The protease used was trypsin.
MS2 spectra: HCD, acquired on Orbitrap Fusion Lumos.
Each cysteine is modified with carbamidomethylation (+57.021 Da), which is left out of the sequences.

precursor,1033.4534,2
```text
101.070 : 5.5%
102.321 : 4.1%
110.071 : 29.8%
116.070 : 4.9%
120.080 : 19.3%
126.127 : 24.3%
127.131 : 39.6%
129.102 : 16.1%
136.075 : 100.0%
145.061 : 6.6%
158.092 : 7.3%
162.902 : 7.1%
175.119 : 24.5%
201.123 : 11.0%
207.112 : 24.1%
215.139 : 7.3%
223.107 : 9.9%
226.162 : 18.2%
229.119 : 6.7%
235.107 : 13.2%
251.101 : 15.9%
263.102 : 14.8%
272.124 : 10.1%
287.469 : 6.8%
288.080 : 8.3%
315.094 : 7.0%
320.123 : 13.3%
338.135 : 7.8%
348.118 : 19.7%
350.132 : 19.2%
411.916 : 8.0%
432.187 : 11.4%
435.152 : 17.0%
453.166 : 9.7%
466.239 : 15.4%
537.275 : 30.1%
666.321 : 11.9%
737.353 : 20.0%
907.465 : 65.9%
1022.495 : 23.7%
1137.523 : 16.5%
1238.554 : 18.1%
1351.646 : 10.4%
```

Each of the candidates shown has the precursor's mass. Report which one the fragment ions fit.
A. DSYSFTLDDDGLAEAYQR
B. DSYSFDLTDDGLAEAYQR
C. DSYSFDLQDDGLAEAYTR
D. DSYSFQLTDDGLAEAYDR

Option B: DSYSFDLTDDGLAEAYQR.

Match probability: 99%
Peak labels:
136.08  immonium Y
907.47  y8
537.28  y4
175.12  y1
207.11  internal-SF-CO
1022.50  y9
737.35  y6
348.12  b3-H2O
120.08  immonium F
350.13  internal-SFD
1238.55  y11
435.15  b4-H2O
1137.52  y10
251.10  internal-SY
466.24  y3
263.10  internal-FD
235.11  internal-SF
666.32  y5
201.12  internal-DL-CO
1351.65  y12
272.12  internal-AEA
223.11  internal-SY-CO
453.17  b4
338.14  a3
158.09  y1-NH3
215.14  internal-LT
229.12  internal-DL
101.07  immonium Q